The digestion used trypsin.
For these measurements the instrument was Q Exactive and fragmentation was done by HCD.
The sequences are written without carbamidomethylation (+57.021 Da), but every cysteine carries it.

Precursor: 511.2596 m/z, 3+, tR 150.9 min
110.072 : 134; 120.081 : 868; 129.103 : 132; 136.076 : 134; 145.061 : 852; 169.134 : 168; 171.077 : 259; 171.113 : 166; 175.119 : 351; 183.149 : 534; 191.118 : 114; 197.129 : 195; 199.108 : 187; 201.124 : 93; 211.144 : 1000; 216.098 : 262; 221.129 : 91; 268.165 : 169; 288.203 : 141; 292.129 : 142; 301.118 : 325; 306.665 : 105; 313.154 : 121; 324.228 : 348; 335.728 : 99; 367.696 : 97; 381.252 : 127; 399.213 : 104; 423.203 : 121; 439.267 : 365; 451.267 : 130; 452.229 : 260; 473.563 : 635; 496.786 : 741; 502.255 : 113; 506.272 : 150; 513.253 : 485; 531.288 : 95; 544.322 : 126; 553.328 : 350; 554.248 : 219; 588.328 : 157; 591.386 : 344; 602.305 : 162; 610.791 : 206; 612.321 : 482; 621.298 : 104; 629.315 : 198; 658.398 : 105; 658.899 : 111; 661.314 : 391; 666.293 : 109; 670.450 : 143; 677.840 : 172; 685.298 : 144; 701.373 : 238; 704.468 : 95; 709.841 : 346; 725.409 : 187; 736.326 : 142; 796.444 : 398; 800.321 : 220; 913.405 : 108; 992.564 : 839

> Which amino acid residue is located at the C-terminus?
That is arginine (R).

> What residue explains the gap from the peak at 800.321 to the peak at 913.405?
Difference 113.084, in line with leucine or isoleucine (L/I) (residue mass 113.084).

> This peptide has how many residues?
13 amino acid residues.

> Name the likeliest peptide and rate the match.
{"LPTLGHIDFDTM[Oxidation]R": 0.99}

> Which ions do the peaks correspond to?
  110.072 immonium H
  120.081 immonium F
  175.119 y1
  183.149 a2
  211.144 b2
  423.203 y3
  473.563 y12+++
  506.272 int PTLGH
  554.248 y9++
  610.791 y10++
  621.298 y5-CH4SO
  629.315 y11-CH4SO++
  661.314 y11++
  677.840 y12-CH4SO++
  685.298 y5
  709.841 y12++
  736.326 y6-CH4SO
  800.321 y6
  913.405 y7
Another precursor seems to contribute: SGAPLLPVAIVNSHR, charge 3, m/z 510.97; its peaks: b2 145.061, b3 216.098, y3 399.213, y4 513.253, y5 612.321, y6 725.409, y7 796.444, y9 992.564